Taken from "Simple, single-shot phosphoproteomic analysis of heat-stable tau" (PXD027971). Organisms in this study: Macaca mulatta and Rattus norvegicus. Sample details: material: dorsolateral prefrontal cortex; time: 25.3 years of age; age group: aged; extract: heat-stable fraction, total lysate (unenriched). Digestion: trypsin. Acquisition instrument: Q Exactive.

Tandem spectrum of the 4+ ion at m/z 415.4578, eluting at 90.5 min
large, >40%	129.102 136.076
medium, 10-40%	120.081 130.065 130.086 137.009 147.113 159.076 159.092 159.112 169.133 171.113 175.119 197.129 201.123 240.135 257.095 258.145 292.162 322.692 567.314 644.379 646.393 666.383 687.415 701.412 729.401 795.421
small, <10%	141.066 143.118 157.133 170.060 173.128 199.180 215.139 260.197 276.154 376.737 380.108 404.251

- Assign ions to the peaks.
  147.11 [y1 +K] | 276.15 [y2 +E] | 404.25 [y3 +K] | 567.31 [y4 +Y] | 666.38 [y5 +V] | 795.42 [y6 +E] | 129.10 [y1-H2O] | 130.09 [y1-NH3] | 258.15 [y2-H2O] | 159.08 [a2] | 136.08 [imm. Y] | 159.09 [imm. W]

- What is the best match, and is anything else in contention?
  1. DAYKAEWEVYKEK, probability 0.99

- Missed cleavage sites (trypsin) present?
  2 missed: after K4 and K11.

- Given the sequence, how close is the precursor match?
  Calculation gives m/z 415.4570, hence an error of +2.0 ppm.